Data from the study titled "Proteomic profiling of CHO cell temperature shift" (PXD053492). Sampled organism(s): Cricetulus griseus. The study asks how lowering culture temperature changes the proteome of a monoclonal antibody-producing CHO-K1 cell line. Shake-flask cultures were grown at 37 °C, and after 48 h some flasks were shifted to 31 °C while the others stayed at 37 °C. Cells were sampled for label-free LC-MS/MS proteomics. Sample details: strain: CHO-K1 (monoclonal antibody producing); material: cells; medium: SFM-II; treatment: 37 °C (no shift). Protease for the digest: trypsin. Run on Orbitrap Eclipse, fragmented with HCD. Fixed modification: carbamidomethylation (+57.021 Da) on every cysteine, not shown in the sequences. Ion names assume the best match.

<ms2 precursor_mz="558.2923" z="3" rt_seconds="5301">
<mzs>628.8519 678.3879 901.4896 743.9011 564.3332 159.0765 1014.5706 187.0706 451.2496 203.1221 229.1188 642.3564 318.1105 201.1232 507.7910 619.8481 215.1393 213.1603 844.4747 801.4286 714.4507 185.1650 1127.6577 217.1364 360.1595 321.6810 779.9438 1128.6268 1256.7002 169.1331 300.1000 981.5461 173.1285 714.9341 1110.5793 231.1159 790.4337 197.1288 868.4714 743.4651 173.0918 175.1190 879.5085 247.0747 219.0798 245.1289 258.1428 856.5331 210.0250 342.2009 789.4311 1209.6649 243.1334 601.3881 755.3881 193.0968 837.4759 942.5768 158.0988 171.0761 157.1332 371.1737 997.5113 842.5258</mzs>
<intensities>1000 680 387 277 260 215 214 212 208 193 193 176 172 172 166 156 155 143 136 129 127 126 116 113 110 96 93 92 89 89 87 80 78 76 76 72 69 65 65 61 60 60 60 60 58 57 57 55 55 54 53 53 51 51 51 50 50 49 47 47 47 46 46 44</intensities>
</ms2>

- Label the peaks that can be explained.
  y7 = 844.4747 | y8 = 901.4896 | y8 2+ = 451.2496 | y9 = 1014.5706 | y9 2+ = 507.7910 | y10 = 1127.6577 | y10 2+ = 564.3332 | y11 = 1256.7002 | y11 2+ = 628.8519 | y12 2+ = 678.3879 | y13 2+ = 743.9011 | y14 2+ = 801.4286 | b2 = 187.0706 | b3 = 318.1105 | y2-H2O = 258.1428 | y11-H2O 2+ = 619.8481 | b3-H2O = 300.1000 | b14-NH3 2+ = 755.3881 | a2 = 159.0765 | int. VE-CO = 201.1232 | int. MV-CO = 203.1221 | int. EL-CO = 215.1393 | int. DM-CO = 219.0798 | int. VE = 229.1188 | int. MV = 231.1159 | int. EL = 243.1334 | int. PF = 245.1289 | int. DM = 247.0747 | int. VEL = 342.2009 | int. MVE = 360.1595

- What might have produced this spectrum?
  ADMVELLGPRPFAEK
Assignment confidence: almost certain, 99%

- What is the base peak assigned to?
  At m/z 628.8519 the ion is y11 2+, which denotes the last 11 residues (ELLGPRPFAEK), charge 2+.